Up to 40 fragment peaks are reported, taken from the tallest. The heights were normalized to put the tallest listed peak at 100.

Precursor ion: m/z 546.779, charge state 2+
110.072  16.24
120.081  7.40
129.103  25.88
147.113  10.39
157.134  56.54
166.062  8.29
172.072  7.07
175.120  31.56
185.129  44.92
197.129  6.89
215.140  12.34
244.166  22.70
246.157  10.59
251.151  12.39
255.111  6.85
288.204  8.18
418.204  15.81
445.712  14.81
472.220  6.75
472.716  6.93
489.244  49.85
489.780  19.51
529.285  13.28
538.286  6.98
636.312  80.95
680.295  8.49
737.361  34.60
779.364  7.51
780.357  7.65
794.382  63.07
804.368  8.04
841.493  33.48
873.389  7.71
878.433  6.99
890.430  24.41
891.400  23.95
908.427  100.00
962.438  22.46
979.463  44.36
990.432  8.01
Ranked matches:
1. LANGTFAQDR - 0.99
Intensity explained: 67% | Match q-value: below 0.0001 | Neutral mass: 1091.543 Da
Fragment ions: 175.120 is y1; 418.204 is y3; 489.244 is y4; 636.312 is y5; 737.361 is y6; 794.382 is y7; 908.427 is y8; 979.463 is y9; 185.129 is b2; 472.220 is y4-NH3; 891.400 is y8-NH3; 445.712 is y8-H2O++; 962.438 is y9-NH3; 157.134 is a2; 172.072 is int NG; 120.081 is immonium F

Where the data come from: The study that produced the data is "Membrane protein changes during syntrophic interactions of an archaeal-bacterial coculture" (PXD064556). Organisms in this study: Nitratidesulfovibrio vulgaris str. Hildenborough and Methanococcus maripaludis S2. Conditions of this sample: material: whole cells; medium: CCMA medium, anaerobic, 37 °C; time: stationary phase. Proteolysis was carried out with trypsin. How were the spectra acquired? On Orbitrap Exploris 480, using HCD.